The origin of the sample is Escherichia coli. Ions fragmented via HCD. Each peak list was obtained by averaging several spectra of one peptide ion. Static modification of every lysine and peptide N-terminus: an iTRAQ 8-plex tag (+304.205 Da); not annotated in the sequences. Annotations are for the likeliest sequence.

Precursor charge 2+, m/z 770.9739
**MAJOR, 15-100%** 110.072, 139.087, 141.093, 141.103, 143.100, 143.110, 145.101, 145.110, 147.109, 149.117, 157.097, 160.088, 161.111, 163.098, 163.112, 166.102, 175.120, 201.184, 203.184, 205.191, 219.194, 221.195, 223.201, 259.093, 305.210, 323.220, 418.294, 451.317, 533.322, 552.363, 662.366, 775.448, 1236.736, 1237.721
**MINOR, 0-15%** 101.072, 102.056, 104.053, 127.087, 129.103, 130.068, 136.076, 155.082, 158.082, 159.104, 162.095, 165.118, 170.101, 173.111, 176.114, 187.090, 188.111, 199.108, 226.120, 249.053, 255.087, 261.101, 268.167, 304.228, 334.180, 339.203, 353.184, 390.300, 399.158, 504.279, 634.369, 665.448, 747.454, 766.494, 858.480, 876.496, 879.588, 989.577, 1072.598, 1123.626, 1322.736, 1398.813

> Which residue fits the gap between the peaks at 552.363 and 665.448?
Between the peaks lies a gap of 113.085, matching leucine or isoleucine (L/I), for which the residue mass is 113.084.

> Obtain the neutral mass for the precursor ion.
1539.933 Da, from (m/z − 1.00728) × 2.

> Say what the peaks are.
ion	m/z
y1	451.317
y2	552.363
y3	665.448
y4	766.494
b1	418.294
b2	533.322
b3	662.366
b4	775.448
b5	876.496
b6	989.577
b5-H2O	858.480
a1	390.300
a3	634.369
a4	747.454
Imm-E	102.056
tag ion	305.210

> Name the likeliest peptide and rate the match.
LDELTLTK (prob. 99%)

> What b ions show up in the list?
b1, b2, b3, b4, b5 and b6.

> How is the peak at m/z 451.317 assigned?
m/z 451.317 is due to y1, that is, the last residue (K), charge 1+.

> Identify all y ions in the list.
y1, y2, y3 and y4.